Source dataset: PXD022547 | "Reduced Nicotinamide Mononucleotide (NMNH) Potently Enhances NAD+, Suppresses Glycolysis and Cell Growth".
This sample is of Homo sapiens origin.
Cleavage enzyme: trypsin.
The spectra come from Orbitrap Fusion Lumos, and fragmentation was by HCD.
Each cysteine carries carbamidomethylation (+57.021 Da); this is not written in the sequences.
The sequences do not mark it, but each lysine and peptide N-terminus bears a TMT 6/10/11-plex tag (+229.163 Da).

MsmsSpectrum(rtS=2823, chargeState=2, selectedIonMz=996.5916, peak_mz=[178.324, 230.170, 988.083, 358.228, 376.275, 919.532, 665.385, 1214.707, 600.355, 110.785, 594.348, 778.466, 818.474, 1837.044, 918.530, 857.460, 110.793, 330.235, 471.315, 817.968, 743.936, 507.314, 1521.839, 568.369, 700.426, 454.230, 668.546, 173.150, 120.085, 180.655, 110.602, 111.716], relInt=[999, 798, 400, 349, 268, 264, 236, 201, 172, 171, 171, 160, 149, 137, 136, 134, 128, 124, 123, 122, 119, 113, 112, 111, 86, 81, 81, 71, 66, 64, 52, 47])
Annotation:
| m/z | ion |
|---|---|
| 230.17 | intact tag |
| 330.24 | a1 |
| 358.23 | b1 |
| 376.28 | y1 |
| 471.32 | b2 |
| 507.31 | y2 |
| 568.37 | y6++ |
| 594.35 | y3 |
| 600.36 | b3 |
| 665.39 | y4 |
| 778.47 | y5 |
| 817.97 | y10++ |
| 818.47 | y10++ M+1 |
| 857.46 | b5 |
| 988.08 | parent-NH3++ |
| 1214.71 | b6 |
Rank 1: QIEQEKLASMK (prob. 0.99)
Calculated monoisotopic mass: 1991.1694 Da; Precursor error: -0.4 ppm; Matched intensity: 58%; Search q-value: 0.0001; Protein: Serine/arginine repetitive matrix protein 1 (SRRM1, Q8IYB3); Organism: Homo sapiens; Residues whose order the peaks leave open: Q4-E5